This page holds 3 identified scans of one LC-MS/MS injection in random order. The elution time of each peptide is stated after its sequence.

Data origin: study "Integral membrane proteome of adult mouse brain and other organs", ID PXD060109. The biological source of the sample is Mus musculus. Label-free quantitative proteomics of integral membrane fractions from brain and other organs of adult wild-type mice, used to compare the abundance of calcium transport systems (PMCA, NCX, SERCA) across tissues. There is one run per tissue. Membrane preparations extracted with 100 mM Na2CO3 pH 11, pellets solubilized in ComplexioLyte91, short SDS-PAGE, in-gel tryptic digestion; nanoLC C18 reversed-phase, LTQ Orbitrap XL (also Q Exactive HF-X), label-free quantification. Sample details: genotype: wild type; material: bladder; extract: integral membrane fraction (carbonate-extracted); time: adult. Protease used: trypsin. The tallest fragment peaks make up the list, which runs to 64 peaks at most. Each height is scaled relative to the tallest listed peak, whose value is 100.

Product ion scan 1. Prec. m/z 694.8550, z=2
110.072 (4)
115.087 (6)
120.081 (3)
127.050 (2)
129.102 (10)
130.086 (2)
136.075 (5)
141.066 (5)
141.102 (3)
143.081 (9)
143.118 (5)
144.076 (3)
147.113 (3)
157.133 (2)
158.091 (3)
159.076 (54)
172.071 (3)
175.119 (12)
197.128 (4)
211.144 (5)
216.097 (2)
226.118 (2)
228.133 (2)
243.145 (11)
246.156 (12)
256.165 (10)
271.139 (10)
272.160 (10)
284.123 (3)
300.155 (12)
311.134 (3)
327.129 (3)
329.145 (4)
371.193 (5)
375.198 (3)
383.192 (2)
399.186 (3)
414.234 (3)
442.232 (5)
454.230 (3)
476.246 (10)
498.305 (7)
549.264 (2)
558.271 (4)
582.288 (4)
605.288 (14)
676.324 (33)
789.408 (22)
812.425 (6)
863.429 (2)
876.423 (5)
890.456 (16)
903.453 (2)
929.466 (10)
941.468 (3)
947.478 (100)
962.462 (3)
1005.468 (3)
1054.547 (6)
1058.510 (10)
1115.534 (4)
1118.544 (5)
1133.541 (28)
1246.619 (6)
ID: AALE(+57.02)GTLAETEAR, fairly high
Peak identities: 947.478 y9 | 159.076 int(GT) | 676.324 y6 | 1133.541 y10 | 789.408 y7 | 890.456 y8 | 605.288 y5 | 175.119 y1 | 300.155 int(LE(+57.02)) | 246.156 y2 | 929.466 y9-H2O | 272.160 int(GTL) | 256.165 b3 | 476.246 y4 | 143.081 b2 | 115.087 a2 | 1246.619 y11 | 141.066 int(GT-H2O) | 371.193 int(ALE(+57.02)) | 442.232 b4 | 558.271 y10-H2O++ | 1115.534 y10-H2O | 582.288 b6-H2O | 414.234 a4 | 375.198 y3 | 158.091 y1-NH3
Retention time: 65.1 min

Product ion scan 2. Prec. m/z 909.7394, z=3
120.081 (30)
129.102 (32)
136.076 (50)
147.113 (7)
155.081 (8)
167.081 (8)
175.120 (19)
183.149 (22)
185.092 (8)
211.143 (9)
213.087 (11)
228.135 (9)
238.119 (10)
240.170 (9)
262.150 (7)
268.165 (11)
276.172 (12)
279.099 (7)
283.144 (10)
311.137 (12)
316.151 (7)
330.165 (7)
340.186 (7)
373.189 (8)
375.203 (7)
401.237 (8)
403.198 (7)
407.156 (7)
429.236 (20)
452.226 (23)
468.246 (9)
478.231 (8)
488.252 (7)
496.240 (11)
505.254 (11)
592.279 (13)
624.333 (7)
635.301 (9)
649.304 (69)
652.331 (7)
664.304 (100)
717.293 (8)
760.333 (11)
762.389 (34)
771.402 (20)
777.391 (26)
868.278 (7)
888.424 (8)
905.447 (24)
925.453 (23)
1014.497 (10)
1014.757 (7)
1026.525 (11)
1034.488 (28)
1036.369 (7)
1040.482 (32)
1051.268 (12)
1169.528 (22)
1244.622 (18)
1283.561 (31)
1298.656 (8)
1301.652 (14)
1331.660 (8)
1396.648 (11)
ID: YFYDQC(+47.98)PAVAGYGPIEQLPDYNR, fairly high
Peak identities: 664.304 y5 | 136.076 Imm-Y | 120.081 Imm-F | 1034.488 y8 | 777.391 y6 | 905.447 y7 | 452.226 y3 | 175.120 y1 | 1244.622 y10 | 1301.652 y11 | 311.137 b2 | 268.165 int(PAV) | 283.144 a2 | 468.246 int(PIEQ) | 228.135 int(VAG) | 717.293 b5 | 888.424 y7-NH3 | 868.278 b6 | 1036.369 b8 | 407.156 int(YDQ) | 340.186 int(PIE)
Retention time: 126.8 min

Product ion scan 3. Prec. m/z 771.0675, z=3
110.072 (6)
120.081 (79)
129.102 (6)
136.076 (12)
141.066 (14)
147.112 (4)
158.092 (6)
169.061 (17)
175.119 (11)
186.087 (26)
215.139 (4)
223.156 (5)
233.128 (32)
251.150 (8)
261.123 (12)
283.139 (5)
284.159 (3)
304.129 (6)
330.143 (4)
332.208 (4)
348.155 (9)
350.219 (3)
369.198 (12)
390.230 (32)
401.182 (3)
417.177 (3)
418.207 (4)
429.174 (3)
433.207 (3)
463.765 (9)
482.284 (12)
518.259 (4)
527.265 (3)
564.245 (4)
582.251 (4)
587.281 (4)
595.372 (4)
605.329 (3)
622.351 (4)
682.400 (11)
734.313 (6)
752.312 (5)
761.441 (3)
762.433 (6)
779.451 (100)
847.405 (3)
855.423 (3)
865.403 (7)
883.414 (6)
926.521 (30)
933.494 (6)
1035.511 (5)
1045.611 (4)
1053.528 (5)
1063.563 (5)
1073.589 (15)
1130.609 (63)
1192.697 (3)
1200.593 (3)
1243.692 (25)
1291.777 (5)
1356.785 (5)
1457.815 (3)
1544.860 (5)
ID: ANPYSSFSTLLGFFPSIIH(+57.02)R, fairly high
Peak identities: 779.451 y6 | 120.081 Imm-F | 1130.609 y9 | 390.230 y6++ | 233.128 y3-NH3++ | 926.521 y7 | 186.087 b2 | 1243.692 y10 | 169.061 b2-NH3 | 1073.589 y8 | 482.284 y3 | 261.123 int(PY) | 136.076 Imm-Y | 369.198 y2 | 682.400 y5 | 175.119 y1 | 463.765 y7++ | 348.155 int(PYS) | 110.072 Imm-H | 762.433 y6-NH3 | 933.494 y16++ | 158.092 a2 | 1356.785 y11 | 283.139 b3 | 1063.563 y18++ | 1544.860 y13 | 330.143 int(PYS-H2O) | 595.372 y4 | 622.351 y10++ | 215.139 int(TL) | 429.174 b4-NH3 | 1457.815 y12 | 761.441 y6-H2O
Retention time: 141.6 min